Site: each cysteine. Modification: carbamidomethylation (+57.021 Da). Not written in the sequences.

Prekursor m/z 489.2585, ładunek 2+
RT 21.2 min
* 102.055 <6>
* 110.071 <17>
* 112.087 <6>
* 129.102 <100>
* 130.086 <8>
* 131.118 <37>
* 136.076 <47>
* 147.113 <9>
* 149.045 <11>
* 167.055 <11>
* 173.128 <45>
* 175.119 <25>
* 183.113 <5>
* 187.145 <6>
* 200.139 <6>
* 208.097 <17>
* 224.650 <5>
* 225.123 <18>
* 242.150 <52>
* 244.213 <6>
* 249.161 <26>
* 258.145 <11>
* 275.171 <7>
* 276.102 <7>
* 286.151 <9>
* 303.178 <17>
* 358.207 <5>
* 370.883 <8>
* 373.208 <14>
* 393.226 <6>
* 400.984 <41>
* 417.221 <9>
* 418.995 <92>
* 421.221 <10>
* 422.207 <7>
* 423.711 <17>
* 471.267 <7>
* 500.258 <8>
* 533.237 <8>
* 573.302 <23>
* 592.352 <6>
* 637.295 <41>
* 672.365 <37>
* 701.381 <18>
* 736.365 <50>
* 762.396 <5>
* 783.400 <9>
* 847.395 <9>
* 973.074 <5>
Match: LQVSQM(ox)QK, very strong
Modified residues: oxidation on M6
Elemental formula: C40H72N12O14S
Theoretical neutral mass: 976.5012 Da
Error: +1.3 ppm
Bonds covered: 5 of 7
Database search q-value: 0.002
Protein match: non-specific serine/threonine protein kinase (EHI_156670, C4MB14)
Species: Entamoeba histolytica
Measured neutral mass: 976.502 Da
Annotated peaks:
- 129.102: y1-H2O
- 130.086: y1-NH3
- 147.113: y1
- 225.123: b2-NH3
- 242.150: b2
- 258.145: y2-NH3
- 275.171: y2
- 358.207: y3-CH4SO
- 422.207: y3
- 423.711: y7-H2O++
- 533.237: y4-NH3
- 573.302: y5-CH4SO
- 637.295: y5
- 672.365: y6-CH4SO
- 736.365: y6
- 847.395: y7-NH3

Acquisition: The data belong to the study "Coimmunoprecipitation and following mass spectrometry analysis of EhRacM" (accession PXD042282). The sample comes from Entamoeba histolytica HM-1:IMSS. Conditions of this sample: strain: HM-1:IMSS; material: trophozoites; genotype: HA-EhRacM overexpression; treatment: DSP crosslinking; medium: BIS medium; extract: anti-HA co-immunoprecipitation eluate. Peptides were produced with trypsin as the protease. The peptides were measured on Orbitrap Fusion Lumos.